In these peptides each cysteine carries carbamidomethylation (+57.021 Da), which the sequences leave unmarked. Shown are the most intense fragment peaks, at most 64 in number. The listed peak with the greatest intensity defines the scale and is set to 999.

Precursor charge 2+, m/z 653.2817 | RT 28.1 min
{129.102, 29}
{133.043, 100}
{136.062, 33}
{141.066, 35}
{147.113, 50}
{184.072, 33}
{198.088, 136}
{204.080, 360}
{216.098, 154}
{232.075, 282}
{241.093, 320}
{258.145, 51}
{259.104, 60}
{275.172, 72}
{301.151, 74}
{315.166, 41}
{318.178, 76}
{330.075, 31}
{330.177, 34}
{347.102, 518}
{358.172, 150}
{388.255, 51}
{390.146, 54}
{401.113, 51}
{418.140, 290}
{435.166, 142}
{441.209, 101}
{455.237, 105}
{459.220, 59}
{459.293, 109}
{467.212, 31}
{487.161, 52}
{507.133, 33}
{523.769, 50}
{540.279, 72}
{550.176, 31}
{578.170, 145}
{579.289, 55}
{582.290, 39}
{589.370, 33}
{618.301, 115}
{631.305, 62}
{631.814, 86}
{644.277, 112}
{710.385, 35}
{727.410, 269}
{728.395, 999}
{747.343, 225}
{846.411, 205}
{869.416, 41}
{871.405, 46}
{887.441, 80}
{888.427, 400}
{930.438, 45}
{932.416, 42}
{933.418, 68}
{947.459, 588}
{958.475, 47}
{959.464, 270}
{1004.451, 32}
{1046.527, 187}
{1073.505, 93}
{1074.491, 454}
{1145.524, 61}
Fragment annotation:
129.102,y1-H2O
133.043,a1
147.113,y1
204.080,a2
232.075,b2
258.145,y2-NH3
275.172,y2
347.102,b3
388.255,y3
390.146,a4
418.140,b4
459.293,y4
550.176,a5
578.170,b5
582.290,PGN[+0.9840]ALQ internal
644.277,p-H2O^2
728.395,y7
871.405,y8-NH3
888.427,y8
959.464,y9
1074.491,y10
1145.524,y11
Possible peptides:
#1 CADACPGN[+0.9840]ALQK | 95%
Modifications: deamidation on N8 | Chemical formula: C51H84N16O20S2 | Error: -0.1 ppm | Neutral mass: 1304.549 Da | Order taken from the database: P6-N8

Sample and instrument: Source organism: Dehalococcoides mccartyi CBDB1. Digestion protease: trypsin.